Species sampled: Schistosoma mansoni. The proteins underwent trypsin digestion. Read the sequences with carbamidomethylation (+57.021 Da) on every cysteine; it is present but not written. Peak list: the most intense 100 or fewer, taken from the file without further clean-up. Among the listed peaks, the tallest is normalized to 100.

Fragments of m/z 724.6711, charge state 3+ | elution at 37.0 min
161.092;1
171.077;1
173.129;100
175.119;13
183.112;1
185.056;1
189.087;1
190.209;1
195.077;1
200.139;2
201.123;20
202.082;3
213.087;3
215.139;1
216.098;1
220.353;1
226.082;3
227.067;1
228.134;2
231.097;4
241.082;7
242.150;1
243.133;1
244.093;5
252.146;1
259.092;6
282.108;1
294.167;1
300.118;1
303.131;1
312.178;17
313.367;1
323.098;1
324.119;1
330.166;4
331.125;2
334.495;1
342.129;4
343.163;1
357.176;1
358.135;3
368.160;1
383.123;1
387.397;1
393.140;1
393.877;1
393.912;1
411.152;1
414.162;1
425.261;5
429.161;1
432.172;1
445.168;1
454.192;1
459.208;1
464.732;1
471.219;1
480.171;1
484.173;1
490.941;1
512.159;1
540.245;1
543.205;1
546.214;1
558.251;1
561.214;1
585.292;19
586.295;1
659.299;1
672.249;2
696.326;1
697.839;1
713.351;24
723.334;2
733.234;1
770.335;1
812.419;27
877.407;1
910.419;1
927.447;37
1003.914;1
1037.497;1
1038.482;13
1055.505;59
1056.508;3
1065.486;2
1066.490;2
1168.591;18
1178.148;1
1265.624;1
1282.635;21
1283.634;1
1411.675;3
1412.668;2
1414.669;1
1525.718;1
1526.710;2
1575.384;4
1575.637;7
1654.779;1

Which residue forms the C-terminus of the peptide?
Arginine, R.

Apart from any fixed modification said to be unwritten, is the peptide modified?
No, none.

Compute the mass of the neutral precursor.
By the relation M = (m/z − 1.00728) × 3, M is 2170.991 Da.

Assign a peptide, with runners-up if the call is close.
SIEETSNENIQDVQCIHR
Confidence in the match: 99%

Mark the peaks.
- int(TS-CO), 161.092
- int(TS-H2O), 171.077
- a2+, 173.129
- y1+, 175.119
- b2-H2O+, 183.112
- int(TS), 189.087
- int(NI-CO), 200.139
- b2+, 201.123
- int(SN), 202.082
- int(ET-H2O), 213.087
- int(IE-CO), 215.139
- int(NE-CO), 216.098
- int(NE-H2O), 226.082
- int(NI), 228.134
- int(ET), 231.097
- int(EE-H2O), 241.082
- int(IQ), 242.150
- int(IE), 243.133
- int(NE), 244.093
- int(EE), 259.092
- y2-H2O+, 294.167
- int(TSN), 303.131
- y2+, 312.178
- b3+, 330.166
- int(SNE), 331.125
- int(QDV), 343.163
- y5++, 357.176
- int(NEN), 358.135
- y3+, 425.261
- int(ETSN), 432.172
- int(SNEN), 445.168
- b4+, 459.208
- int(NENI), 471.219
- y4+, 585.292
- y4+ M+1, 586.295
- y5-NH3+, 696.326
- y5+, 713.351
- y6+, 812.419
- y7-NH3+, 910.419
- y7+, 927.447
- y8-H2O+, 1037.497
- y8-NH3+, 1038.482
- y8+, 1055.505
- y8+ M+1, 1056.508
- y9+, 1168.591
- y10+, 1282.635
- y10+ M+1, 1283.634
- y11+, 1411.675
- y11+ M+1, 1412.668
- y12+, 1525.718
- y12+ M+1, 1526.710